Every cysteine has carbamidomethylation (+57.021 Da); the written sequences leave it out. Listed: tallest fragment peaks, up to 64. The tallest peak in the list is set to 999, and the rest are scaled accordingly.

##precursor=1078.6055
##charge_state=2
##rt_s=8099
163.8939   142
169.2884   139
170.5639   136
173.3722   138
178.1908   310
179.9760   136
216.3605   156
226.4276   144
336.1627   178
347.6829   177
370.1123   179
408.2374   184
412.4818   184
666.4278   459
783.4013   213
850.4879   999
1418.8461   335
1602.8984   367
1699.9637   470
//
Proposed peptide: VAAQSPPSPASAEALLPALPLR 0.60
Assignments: 850.4879 -> y17 2+, 1699.9637 -> y17, 666.4278 -> y6, 1602.8984 -> y16, 1418.8461 -> y14

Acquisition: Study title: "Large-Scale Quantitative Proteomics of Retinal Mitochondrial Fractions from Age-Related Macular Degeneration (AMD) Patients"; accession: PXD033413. Sample organism: Homo sapiens. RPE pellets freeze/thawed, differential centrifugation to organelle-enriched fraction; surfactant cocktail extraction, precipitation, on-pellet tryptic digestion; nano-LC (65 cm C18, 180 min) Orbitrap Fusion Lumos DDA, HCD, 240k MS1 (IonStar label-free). The sample: material: retinal pigment epithelium, organelle-enriched fraction; clinical group: no AMD (Minnesota Grading System stage 1). The sample was digested using trypsin. Instrument: Orbitrap Fusion Lumos.